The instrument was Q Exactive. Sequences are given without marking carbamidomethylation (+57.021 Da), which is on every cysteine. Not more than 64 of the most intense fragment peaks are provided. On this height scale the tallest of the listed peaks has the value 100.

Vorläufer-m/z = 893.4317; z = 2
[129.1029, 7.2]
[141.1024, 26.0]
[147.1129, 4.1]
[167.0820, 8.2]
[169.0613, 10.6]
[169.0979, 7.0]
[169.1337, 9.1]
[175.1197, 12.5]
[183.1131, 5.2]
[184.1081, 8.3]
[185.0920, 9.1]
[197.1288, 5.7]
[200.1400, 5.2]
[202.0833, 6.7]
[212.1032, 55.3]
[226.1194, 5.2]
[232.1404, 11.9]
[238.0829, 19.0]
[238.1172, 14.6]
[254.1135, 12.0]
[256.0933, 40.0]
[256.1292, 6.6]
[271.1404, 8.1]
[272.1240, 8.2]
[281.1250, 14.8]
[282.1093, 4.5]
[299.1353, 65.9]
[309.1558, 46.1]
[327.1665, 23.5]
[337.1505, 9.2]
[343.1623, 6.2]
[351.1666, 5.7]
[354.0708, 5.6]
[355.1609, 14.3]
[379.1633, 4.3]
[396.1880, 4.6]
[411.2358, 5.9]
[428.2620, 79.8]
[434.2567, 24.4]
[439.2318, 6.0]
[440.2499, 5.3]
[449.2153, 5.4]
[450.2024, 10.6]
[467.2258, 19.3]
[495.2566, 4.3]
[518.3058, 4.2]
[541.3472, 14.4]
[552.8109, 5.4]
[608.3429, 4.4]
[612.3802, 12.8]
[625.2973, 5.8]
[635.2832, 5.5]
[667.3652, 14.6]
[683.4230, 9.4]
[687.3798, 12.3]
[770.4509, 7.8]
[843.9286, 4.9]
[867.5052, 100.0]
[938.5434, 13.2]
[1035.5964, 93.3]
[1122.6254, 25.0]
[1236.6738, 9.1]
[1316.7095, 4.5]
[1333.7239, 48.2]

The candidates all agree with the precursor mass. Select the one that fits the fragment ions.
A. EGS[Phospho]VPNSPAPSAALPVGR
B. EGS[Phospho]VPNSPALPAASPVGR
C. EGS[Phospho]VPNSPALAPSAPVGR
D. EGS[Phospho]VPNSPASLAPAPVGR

A
The matched b and y ions number 17 for A, 13 for B, 13 for C and 13 for D.

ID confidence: 0.99
Ion assignments: 867.5052 [y(9)], 1035.5964 [y(11)], 428.2620 [y(4)], 299.1353 [PNS internal], 212.1032 [PN internal], 1333.7239 [y(14)], 256.0933 [b(3)-H3PO4], 141.1024 [PA-CO internal], 1122.6254 [y(12)], 434.2567 [y(9)^2+], 327.1665 [APSA internal], 467.2258 [PNSPA internal], 281.1250 [PNS-H2O internal], 667.3652 [y(14)^2+], 238.1172 [SPA-H2O internal], 541.3472 [y(5)], 355.1609 [b(4)-H3PO4], 938.5434 [y(10)], 612.3802 [y(6)], 175.1197 [y(1)], 232.1404 [y(2)], 169.0613 [b(2)-H2O], 683.4230 [y(7)], 169.1337 [VP-CO internal], 185.0920 [SP internal], 1236.6738 [y(13)], 184.1081 [PN-CO internal], 167.0820 [SP-H2O internal], 770.4509 [y(8)], 169.0979 [PA internal], 202.0833 [NS internal], 256.1292 [SPA internal], 411.2358 [y(4)-NH3], 197.1288 [VP internal], 354.0708 [b(3)], 552.8109 [y(12)-H2O^2+], 440.2499 [PSAAL internal], 396.1880 [PNSP internal], 1316.7095 [y(14)-NH3], 495.2566 [PAPSAA internal], 518.3058 [y(11)^2+]